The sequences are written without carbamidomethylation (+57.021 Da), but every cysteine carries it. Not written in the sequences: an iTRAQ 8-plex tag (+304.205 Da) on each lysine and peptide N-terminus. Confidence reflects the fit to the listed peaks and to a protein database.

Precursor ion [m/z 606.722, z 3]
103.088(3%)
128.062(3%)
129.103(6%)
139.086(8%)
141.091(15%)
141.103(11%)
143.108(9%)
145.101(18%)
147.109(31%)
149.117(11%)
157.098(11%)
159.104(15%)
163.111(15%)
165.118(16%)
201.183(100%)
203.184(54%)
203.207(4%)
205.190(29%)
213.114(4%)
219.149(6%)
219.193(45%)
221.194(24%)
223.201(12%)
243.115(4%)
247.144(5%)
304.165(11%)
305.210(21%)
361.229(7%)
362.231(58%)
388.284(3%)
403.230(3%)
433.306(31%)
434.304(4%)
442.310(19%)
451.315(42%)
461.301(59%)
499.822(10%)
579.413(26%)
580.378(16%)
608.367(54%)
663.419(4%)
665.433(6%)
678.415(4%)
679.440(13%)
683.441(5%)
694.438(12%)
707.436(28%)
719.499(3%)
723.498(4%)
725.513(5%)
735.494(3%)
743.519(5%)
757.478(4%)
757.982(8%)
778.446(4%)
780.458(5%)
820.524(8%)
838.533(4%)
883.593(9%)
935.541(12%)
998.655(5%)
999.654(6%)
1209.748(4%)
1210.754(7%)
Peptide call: GVFVLN[+0.9840]KK (99%)
Modified residues: deamidation on N6
Chemical formula: C64[13C]21H144N19[15N]3O20
Calculated monoisotopic mass: 1817.1543 Da
Backbone bonds with an ion: 7 of 7
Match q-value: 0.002
Precursor neutral mass: 1817.144 Da
Matched peaks: 461.301 b2; 362.231 b1; 608.367 b3; 451.315 y1; 433.306 a2; 707.436 b4; 305.210 intact tag; 442.310 y2^2; 580.378 a3; 679.440 y6^2; 935.541 b6; 499.822 y3^2; 820.524 b5; 999.654 y3 13C; 998.655 y3

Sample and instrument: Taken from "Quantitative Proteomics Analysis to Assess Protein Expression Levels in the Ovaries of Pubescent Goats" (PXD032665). Sample source (organism): Capra hircus. Sample details: strain: Anhui white goat; material: ovary; itraq mix: prepubertal and pubertal ovaries. The digest was prepared with trypsin. The data come from Q Exactive HF.